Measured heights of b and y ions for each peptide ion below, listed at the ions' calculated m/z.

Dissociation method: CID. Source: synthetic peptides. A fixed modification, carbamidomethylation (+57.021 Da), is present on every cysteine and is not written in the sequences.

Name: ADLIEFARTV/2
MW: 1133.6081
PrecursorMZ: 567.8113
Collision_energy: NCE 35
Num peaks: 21
187.0713 3 b2
219.1339 24 y2
300.1554 22 b3
361.6952 5 y6^2+
375.2350 27 y3
413.2395 37 b4
418.2372 4 y7^2+
446.2722 33 y4
458.7480 24 b8^2+
474.7793 19 y8^2+
509.2718 69 b9^2+
532.2928 22 y9^2+
542.2820 54 b5
593.3406 50 y5
689.3505 21 b6
722.3832 100 y6
760.3876 21 b7
835.4672 22 y7
916.4887 67 b8
948.5513 8 y8
1017.5364 18 b9

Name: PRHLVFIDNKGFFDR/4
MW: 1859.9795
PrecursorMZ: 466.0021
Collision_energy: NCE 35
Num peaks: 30
175.1190 2 y1
252.6557 8 b4^2+
254.1611 2 b2
288.5132 22 b7^3+
302.1899 27 b5^2+
371.1892 2 y9^3+
375.7241 8 b6^2+
385.2032 1 y6^2+
391.2201 11 b3
407.5681 1 b10^3+
420.2120 13 y10^3+
426.5753 2 b11^3+
432.2661 5 b7^2+
437.2143 4 y3
442.2247 17 y7^2+
453.2348 2 y11^3+
489.7796 15 b8^2+
499.7382 16 y8^2+
504.3041 16 b4
536.6158 1 y13^3+
546.8011 3 b9^2+
556.2802 13 y9^2+
562.9632 3 b14^3+
584.2827 3 y4
603.3726 12 b5
610.8486 2 b10^2+
629.8144 100 y10^2+
641.3042 14 y5
679.3486 9 y11^2+
750.4410 3 b6

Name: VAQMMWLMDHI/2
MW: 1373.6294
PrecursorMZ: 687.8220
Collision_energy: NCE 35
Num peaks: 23
269.1608 5 y2
299.1714 18 b3
384.1878 11 y3
407.6995 2 y6^2+
430.2119 13 b4
473.2197 11 y7^2+
515.2283 46 y4
538.7399 4 y8^2+
561.2524 28 b5
602.7692 67 y9^2+
622.2747 100 b10^2+
628.3123 49 y5
638.2878 17 y10^2+
747.3317 18 b6
814.3916 71 y6
860.4157 29 b7
945.4321 32 y7
991.4562 10 b8
1076.4725 30 y8
1106.4832 3 b9
1204.5311 5 y9
1243.5421 5 b10
1275.5682 2 y10